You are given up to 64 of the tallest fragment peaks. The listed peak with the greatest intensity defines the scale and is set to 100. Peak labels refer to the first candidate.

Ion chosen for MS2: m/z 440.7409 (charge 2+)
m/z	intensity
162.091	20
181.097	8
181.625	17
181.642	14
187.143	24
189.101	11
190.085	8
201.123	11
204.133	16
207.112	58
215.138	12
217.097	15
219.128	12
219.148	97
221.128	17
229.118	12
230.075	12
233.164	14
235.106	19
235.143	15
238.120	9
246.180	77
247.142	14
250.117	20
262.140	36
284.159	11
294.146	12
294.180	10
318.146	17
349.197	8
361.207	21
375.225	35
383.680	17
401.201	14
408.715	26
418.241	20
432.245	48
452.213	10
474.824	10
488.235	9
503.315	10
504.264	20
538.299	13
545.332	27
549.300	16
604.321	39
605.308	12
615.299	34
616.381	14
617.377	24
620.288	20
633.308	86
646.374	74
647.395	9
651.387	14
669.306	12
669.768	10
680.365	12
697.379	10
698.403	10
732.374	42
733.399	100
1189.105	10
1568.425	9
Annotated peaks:
246.180 y2
361.207 y3
432.245 y4
545.332 y5
646.374 y6
733.399 y7
235.106 b2
217.097 b2-H2O
318.146 b3-H2O
207.112 a2
401.201 int TIAD
Candidate sequences:
* FSTIADVK	99%
Mods: none
Elemental formula: C40H65N9O13
Calculated monoisotopic mass: 879.4702 Da
Error: -3.3 ppm
Share of listed intensity explained: 32%
Bonds covered: 6 of 7
Source protein: Restriction of telomere capping protein 1 (RTC1, Q08281)
Residues whose order the peaks leave open: V7-K8

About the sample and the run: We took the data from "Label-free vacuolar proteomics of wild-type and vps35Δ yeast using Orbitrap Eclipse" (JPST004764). The sample analysed here came from Saccharomyces cerevisiae. Vacuole isolation from stationary-phase cells; digestion with the Preomics iST kit; label-free DDA on an Orbitrap Eclipse with FAIMS (-45/-65 V); Proteome Discoverer search against UniProt yeast, 1% FDR. The proteins underwent trypsin digestion. The instrument in this experiment was Orbitrap Eclipse; ions were fragmented by HCD.